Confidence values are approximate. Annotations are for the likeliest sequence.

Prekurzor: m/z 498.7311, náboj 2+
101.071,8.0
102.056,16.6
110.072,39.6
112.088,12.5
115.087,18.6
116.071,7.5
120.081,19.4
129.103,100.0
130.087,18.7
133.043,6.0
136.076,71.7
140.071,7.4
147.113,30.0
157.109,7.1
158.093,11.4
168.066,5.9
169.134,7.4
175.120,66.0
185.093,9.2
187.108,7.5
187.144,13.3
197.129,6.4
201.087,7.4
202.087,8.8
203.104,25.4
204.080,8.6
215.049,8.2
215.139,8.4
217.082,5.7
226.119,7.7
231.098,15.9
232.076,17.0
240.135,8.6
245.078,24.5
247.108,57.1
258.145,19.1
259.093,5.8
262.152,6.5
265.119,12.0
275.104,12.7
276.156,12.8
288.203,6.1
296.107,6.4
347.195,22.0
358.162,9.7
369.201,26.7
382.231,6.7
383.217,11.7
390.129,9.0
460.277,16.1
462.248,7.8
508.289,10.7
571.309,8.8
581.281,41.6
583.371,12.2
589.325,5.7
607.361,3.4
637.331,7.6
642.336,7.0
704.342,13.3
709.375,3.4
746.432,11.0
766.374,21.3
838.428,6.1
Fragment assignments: 147.113: y1, 276.156: y2, 347.195: y3, 460.277: y4, 589.325: y5, 704.342: y6, 129.103: y1-H2O, 130.087: y1-NH3, 258.145: y2-H2O, 571.309: y5-H2O, 275.104: b2-H2O, 390.129: b3-H2O, 102.056: a1, 265.119: a2, 358.162: internal DEL, 136.076: Y immonium
Leading candidate: EYDELAEK
Conf.: strong
Runners-up: TEEEFVSR (very weak)
Modified residues: none; Calculated mass: 995.4448 Da; Precursor error: +2.9 ppm; Precursor neutral mass: 995.448 Da

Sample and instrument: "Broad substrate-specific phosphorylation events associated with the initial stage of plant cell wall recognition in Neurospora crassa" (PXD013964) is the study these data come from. Species of origin: Neurospora crassa. Sample details: strain: FGSC 2489; genotype: wild type; medium: Vogel's salts, pre-grown on 2% sucrose; treatment: cellobiose; dose: 0.5%; time: 2 minute. Proteolysis was carried out with trypsin. Instrument used: Q Exactive.